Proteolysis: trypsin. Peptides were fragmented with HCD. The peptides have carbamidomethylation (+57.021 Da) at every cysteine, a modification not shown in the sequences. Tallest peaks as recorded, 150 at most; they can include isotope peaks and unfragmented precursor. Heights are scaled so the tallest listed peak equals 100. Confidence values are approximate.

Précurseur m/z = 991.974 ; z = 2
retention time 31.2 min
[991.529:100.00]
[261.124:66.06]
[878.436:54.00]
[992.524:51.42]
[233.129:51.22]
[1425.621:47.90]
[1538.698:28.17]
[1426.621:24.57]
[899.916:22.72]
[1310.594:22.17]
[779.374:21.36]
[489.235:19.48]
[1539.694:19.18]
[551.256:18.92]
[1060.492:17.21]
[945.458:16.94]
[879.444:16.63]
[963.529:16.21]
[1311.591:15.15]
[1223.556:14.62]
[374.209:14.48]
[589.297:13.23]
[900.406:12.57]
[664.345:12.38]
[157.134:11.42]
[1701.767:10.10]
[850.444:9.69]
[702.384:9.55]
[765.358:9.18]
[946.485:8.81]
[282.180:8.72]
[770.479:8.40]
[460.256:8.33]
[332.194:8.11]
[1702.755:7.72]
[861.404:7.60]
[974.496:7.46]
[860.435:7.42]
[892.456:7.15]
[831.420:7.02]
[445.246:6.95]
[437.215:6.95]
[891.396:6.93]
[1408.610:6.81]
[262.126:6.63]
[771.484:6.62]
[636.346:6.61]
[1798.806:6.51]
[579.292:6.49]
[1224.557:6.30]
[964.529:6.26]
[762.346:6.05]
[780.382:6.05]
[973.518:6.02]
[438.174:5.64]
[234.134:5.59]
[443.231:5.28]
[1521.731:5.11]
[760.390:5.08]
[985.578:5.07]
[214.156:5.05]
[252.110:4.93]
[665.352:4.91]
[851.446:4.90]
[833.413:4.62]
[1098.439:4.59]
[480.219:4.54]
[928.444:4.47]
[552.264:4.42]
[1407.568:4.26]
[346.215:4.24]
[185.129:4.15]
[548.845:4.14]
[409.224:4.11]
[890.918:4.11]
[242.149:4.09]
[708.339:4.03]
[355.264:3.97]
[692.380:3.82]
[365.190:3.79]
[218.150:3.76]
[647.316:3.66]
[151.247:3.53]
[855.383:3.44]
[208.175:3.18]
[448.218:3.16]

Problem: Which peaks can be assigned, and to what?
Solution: 218.150 = y2, 332.194 = y3, 460.256 = y4, 589.297 = y5, 702.384 = y6, 831.420 = y7, 945.458 = y8, 1060.492 = y9, 1223.556 = y10, 1310.594 = y11, 1425.621 = y12, 1538.698 = y13, 1701.767 = y14, 1798.806 = y15, 899.916 = y15++, 185.129 = b2, 282.180 = b3, 445.246 = b4, 760.390 = b7, 443.231 = y4-NH3, 928.444 = y8-NH3, 1408.610 = y12-NH3, 890.918 = y15-H2O++, 891.396 = y15-NH3++, 157.134 = a2, 374.209 = int LPY, 489.235 = int PYID, 1224.557 = y10 M+1, 1311.591 = y11 M+1, 1426.621 = y12 M+1, 1539.694 = y13 M+1

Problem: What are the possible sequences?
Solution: ALPYIDSYDNELEQNAK
Confidence in the match: 99%
Competing matches: none close